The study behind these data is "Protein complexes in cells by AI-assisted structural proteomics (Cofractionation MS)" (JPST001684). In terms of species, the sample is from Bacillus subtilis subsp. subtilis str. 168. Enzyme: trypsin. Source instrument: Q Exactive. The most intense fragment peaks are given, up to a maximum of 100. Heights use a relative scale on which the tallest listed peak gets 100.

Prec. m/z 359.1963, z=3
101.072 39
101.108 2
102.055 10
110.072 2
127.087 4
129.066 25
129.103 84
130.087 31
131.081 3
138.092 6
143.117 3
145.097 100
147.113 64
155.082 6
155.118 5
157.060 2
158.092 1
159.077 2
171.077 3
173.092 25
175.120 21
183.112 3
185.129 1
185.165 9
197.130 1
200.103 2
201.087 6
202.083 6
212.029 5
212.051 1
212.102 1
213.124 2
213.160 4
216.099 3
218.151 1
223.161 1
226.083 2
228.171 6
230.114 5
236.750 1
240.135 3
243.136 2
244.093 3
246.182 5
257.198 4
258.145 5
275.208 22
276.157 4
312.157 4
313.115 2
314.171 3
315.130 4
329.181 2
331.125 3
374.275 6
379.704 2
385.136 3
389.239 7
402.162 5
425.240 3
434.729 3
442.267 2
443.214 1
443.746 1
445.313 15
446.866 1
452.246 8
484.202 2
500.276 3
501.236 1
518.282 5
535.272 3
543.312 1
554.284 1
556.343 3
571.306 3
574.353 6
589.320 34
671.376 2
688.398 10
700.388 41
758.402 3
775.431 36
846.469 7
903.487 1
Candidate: TAGASNEAVKK
Chance of being right: 99%
Chemical formula: C44H78N14O17
Calculated monoisotopic mass: 1074.5669 Da
Backbone bonds with an ion: 9 of 10
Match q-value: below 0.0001
Protein: UDP-N-acetylmuramoylalanine--D-glutamate ligase (murD, Q03522)
Taxon: Bacillus subtilis
Stretches of unproven order: T1-A2
Fragment matches:
- a2, 145.097
- y1-H2O, 129.103
- y1, 147.113
- internal AG-CO, 101.072
- y7, 775.431
- y1-NH3, 130.087
- b2, 173.092
- internal AG, 129.066
- y2, 275.208
- y4, 445.313
- imm E, 102.055
- y6, 688.398
- y9²⁺, 452.246
- y8, 846.469
- y3, 374.275
- internal SN, 202.083
- internal EA, 201.087
- y5, 574.353
- b2-H2O, 155.082
- internal VK, 228.171
- internal ASNE, 402.162
- b3, 230.114
- y2-H2O, 257.198
- internal NEA, 315.130
- y7-NH3, 758.402
- internal GAS, 216.099
- internal NE, 244.093
- y5-H2O, 556.343
- internal SNE, 331.125
- internal AS-CO, 131.081
- imm K, 101.108
- internal AGA, 200.103
- internal AS, 159.077
- y6-NH3, 671.376
- internal NE-H2O, 226.083
- internal SNE-H2O, 313.115
- y7-NH3²⁺, 379.704
- y9, 903.487
- y4²⁺, 223.161
- b3-H2O, 212.102